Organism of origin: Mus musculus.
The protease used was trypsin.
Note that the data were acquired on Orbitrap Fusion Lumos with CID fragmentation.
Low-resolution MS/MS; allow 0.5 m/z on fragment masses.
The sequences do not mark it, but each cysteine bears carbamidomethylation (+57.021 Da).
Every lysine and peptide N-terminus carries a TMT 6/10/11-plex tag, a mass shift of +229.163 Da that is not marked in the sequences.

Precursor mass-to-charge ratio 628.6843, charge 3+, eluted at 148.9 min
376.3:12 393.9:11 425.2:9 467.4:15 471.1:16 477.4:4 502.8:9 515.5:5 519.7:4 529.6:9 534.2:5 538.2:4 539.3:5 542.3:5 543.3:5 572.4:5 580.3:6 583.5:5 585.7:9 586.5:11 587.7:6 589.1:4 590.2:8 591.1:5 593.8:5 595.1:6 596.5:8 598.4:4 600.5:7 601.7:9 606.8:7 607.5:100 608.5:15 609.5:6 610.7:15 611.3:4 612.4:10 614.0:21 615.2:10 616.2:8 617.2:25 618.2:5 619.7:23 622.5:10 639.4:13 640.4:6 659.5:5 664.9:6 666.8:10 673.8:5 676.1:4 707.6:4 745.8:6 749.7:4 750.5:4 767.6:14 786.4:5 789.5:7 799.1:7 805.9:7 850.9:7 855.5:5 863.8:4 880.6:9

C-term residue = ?
R (arginine).

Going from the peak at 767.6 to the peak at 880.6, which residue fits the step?
The gap equals 113.0 and corresponds to leucine or isoleucine (L/I), which has a residue mass of 113.1.

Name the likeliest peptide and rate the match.
QLPAM[+15.9949]M[+15.9949]ALQTLHLR, secure

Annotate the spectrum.
y3 = 425.2 | y4 = 538.2 | y6 = 767.6 | y7 = 880.6 | b5 = 786.4 | b7++ = 502.8 | y8-H2O++ or b6++ = 467.4 | y5 or b4 = 639.4

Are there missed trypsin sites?
No, none.

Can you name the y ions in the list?
y3, y4, y6 and y7.